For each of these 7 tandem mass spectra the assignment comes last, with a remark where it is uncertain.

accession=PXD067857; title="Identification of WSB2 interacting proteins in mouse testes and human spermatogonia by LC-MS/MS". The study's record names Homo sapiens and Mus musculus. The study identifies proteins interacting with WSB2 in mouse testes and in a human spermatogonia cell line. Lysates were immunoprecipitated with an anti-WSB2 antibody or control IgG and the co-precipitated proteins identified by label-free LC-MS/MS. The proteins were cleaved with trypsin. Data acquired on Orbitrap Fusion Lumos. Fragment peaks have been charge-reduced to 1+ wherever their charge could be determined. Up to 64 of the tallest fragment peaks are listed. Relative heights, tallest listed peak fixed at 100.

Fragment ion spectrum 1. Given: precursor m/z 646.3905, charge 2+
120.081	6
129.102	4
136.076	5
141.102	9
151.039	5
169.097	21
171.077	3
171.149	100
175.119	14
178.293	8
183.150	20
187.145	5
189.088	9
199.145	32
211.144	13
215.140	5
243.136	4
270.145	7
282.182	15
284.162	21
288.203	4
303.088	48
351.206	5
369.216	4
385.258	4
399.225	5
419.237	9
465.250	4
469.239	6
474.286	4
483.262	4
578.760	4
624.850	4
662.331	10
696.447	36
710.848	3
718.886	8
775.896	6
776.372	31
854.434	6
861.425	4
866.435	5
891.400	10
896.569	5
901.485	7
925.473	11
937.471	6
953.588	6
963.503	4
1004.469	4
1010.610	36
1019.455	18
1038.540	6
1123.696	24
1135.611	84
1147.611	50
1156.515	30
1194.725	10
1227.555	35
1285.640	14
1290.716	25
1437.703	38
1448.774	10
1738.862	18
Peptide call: PALGGSIPTLPLR (99%)
Matched peaks:
- y1 +R, 175.119
- y2 +L, 288.203
- y3 +P, 385.258
- y6 +PTL, 696.447
- y8 +SI, 896.569
- y9 +G, 953.588
- y10 +G, 1010.610
- y11 +L, 1123.696
- y12 +A, 1194.725
- b2 +PA, 169.097
- b3 +L, 282.182
- b6 +GGS, 483.262
- b6-H2O, 465.250
- a2, 141.102

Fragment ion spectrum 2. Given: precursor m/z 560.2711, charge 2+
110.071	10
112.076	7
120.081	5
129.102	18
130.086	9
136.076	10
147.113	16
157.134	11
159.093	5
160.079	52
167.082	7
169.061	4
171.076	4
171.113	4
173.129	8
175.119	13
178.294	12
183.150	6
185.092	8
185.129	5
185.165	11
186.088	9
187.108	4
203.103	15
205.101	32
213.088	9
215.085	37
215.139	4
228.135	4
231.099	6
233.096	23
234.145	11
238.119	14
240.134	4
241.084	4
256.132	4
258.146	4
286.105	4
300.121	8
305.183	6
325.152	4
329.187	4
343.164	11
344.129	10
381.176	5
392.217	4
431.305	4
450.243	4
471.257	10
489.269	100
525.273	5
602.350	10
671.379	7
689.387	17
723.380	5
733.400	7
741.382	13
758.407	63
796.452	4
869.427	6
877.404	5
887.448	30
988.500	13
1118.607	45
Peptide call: MTES[Dehydrated]SLPSASK (80%); or MTESS[Dehydrated]LPSASK (5%)
The doubt is over which residue is modified.
Matched peaks, assuming the first:
- y1 +K, 147.113
- y2 +S, 234.145
- y3 +A, 305.183
- y4 +S, 392.217
- y5 +P, 489.269
- y6 +L, 602.350
- y7 +S, 689.387
- y8 +S[Dehydrated], 758.407
- y9 +E, 887.448
- y10 +T, 988.500
- b2 +MT, 233.096
- y1-H2O, 129.102
- y1-NH3, 130.086
- y5-H2O, 471.257
- y7-H2O, 671.379
- y8-NH3, 741.382
- b2-H2O, 215.085
- b3-H2O, 344.129
- a2, 205.101
- int(PS-H2O), 167.082
- int(PS), 185.092
- int(TE-CO), 203.103
- int(TE-H2O), 213.088
- int(TE), 231.099
- int(PSA-H2O), 238.119
- int(PSA), 256.132
- int(ES[Dehydrated]S), 286.105
- int(TES[Dehydrated]), 300.121
- int(PSAS), 343.164

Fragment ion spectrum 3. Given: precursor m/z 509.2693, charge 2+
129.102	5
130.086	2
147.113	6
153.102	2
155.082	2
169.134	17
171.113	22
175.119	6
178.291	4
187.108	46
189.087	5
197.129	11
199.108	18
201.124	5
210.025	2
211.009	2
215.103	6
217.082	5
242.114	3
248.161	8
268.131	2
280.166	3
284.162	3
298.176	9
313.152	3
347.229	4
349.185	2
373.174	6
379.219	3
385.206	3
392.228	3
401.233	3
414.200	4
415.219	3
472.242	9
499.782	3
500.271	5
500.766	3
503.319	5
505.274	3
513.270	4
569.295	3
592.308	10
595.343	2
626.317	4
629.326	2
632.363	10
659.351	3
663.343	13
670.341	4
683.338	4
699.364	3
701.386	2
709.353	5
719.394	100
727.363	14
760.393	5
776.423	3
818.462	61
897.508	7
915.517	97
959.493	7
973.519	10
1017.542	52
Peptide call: AS[Dehydrated]TLASGVSSR (35%); or AST[Dehydrated]LASGVSSR (5%); or none of these (60%)
The doubt is over which residue is modified.
Matched peaks, assuming the first:
- y1 +R, 175.119
- y3 +SS, 349.185
- y5 +GV, 505.274
- y6 +S, 592.308
- y7 +A, 663.343
- y8 +L, 776.423
- b3 +AS[Dehydrated]T, 242.114
- b6 +LAS, 513.270
- parent-H2O++, 500.271

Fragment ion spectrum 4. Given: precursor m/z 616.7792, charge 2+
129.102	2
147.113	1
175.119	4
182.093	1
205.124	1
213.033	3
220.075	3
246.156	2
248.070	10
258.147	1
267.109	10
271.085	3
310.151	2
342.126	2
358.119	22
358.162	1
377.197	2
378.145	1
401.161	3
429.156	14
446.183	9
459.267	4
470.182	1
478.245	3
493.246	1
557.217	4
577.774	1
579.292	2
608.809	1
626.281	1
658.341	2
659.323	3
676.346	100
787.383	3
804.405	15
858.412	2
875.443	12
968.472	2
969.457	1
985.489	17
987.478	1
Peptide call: no confident match

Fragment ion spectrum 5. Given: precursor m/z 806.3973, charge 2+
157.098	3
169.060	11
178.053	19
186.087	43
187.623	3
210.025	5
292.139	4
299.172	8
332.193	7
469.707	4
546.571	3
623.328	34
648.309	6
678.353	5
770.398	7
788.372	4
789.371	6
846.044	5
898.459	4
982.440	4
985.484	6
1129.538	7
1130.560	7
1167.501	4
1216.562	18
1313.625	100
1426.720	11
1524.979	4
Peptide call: GQLPSGSSQFPH[Carbamidomethyl]GQK (70%); or none of these (30%)
Matched peaks:
- y3 +GQK, 332.193
- y5 +PH[Carbamidomethyl], 623.328
- y6 +F, 770.398
- y7 +Q, 898.459
- y8 +S, 985.484
- y10 +GS, 1129.538
- y11 +S, 1216.562
- y12 +P, 1313.625
- y13 +L, 1426.720
- b2 +GQ, 186.087
- b3 +L, 299.172
- y12-H2O++, 648.309
- b2-NH3, 169.060
- int(PH[Carbamidomethyl]), 292.139

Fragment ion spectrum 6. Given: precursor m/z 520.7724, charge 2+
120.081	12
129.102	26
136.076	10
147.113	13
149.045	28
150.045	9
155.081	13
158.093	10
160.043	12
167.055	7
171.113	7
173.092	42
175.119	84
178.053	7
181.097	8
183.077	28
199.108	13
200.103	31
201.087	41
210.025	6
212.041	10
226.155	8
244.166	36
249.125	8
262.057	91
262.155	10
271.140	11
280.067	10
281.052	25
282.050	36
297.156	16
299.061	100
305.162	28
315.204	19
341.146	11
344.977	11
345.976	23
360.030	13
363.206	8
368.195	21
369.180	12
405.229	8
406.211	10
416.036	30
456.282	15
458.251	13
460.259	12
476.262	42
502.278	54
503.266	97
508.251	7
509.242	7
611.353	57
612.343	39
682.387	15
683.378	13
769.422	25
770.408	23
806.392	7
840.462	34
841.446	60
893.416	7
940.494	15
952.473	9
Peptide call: AQASAPAQ[Deamidated]APK (55%); or AQ[Deamidated]ASAPAQAPK (10%); or none of these (35%)
The doubt is over which residue is modified.
Matched peaks, assuming the first:
- y1 +K, 147.113
- y2 +P, 244.166
- y3 +A, 315.204
- y6 +PAQ[Deamidated], 612.343
- y7 +A, 683.378
- y8 +S, 770.408
- y9 +A, 841.446
- b2 +AQ, 200.103
- b3 +A, 271.140
- y1-H2O, 129.102
- y2-H2O, 226.155
- y10-NH3, 952.473
- b2-NH3, 183.077
- b4-NH3, 341.146
- b6-H2O, 508.251
- b6-NH3, 509.242
- int(APAQ[Deamidated]), 369.180

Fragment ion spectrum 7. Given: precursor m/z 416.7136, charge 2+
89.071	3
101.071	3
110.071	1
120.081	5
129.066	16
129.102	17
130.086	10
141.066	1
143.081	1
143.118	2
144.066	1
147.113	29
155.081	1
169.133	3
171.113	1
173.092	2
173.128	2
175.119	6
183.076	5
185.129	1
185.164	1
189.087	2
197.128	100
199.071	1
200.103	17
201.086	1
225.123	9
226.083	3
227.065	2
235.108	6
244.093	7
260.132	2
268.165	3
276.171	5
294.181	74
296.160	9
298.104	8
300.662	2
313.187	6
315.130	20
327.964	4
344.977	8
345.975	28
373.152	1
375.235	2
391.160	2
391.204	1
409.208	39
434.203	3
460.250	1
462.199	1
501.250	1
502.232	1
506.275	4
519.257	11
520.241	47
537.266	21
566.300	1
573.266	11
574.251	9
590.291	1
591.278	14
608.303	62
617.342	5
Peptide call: [Glu->pyro-Glu]-EIAQDFK (75%); or none of these (25%)
Matched peaks:
- y1 +K, 147.113
- y2 +F, 294.181
- y3 +D, 409.208
- y4 +Q, 537.266
- y5 +A, 608.303
- b2 +[Glu->pyro-Glu]-EI, 225.123
- b3 +A, 296.160
- y1-H2O, 129.102
- y1-NH3, 130.086
- y2-H2O, 276.171
- y4-H2O, 519.257
- y4-NH3, 520.241
- y4-H2O++, 260.132
- y5-H2O, 590.291
- y5-NH3, 591.278
- a2, 197.128
- a3, 268.165
- int(IA), 185.129
- int(AQ), 200.103
- int(QD), 244.093
- int(IAQ), 313.187
- int(AQD), 315.130
- int(QDF), 391.160
- int(AQDF), 462.199
- imm(Q), 101.071
- imm(F), 120.081